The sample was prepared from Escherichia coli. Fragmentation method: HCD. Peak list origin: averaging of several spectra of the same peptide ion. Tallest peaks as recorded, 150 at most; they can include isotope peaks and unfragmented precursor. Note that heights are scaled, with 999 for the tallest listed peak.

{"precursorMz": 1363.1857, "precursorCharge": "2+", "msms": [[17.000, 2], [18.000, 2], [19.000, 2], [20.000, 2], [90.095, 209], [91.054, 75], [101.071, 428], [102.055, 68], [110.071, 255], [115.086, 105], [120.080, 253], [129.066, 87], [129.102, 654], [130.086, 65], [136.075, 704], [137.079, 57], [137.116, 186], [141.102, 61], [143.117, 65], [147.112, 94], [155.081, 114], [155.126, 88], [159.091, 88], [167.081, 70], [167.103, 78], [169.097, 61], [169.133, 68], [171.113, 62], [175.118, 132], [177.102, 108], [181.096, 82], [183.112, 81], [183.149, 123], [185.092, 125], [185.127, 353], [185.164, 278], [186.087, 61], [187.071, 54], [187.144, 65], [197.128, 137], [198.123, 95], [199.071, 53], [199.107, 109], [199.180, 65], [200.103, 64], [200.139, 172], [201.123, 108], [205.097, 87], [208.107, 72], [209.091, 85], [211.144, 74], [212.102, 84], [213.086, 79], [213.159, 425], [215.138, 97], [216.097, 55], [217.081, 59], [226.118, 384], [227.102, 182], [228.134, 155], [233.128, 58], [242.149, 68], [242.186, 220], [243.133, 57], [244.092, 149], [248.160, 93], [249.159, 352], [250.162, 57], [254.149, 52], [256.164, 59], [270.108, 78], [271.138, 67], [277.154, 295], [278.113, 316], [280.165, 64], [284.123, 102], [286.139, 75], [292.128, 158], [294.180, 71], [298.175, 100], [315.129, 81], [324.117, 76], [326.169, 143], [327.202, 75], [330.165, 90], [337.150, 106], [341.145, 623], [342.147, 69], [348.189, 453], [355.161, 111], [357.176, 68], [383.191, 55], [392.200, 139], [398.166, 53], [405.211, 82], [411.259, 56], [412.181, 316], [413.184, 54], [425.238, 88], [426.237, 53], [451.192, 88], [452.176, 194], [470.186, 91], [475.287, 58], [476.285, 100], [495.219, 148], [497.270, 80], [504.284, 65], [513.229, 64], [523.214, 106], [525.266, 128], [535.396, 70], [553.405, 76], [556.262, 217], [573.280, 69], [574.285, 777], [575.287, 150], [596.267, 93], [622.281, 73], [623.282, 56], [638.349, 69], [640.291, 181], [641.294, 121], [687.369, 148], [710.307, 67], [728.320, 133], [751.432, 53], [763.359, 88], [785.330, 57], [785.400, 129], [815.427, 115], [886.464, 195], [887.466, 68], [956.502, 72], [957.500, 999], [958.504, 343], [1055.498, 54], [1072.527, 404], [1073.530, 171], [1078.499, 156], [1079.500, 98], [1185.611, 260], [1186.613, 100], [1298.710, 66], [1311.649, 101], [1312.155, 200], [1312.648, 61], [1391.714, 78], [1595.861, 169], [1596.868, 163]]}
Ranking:
1) IVIKVNEDEMYPGEAGIDIYN[Deamidated]LTK	55%
2) IVIKVN[Deamidated]EDEMYPGEAGIDIYNLTK	35%
Localization is not certain.
Protein match: DNA-directed RNA polymerase subunit beta (rpoB, P0A8V2)
Protein positions: 732-755
Ion assignments (best match):
m/z 102.055: imm. E
m/z 129.102: y1-H2O
m/z 130.086: y1-NH3
m/z 136.075: imm. Y
m/z 137.079: imm. Y 13C
m/z 147.112: y1
m/z 185.164: a2
m/z 213.159: b2
m/z 248.160: y2
m/z 535.396: b5-H2O
m/z 553.405: b5
m/z 1391.714: y13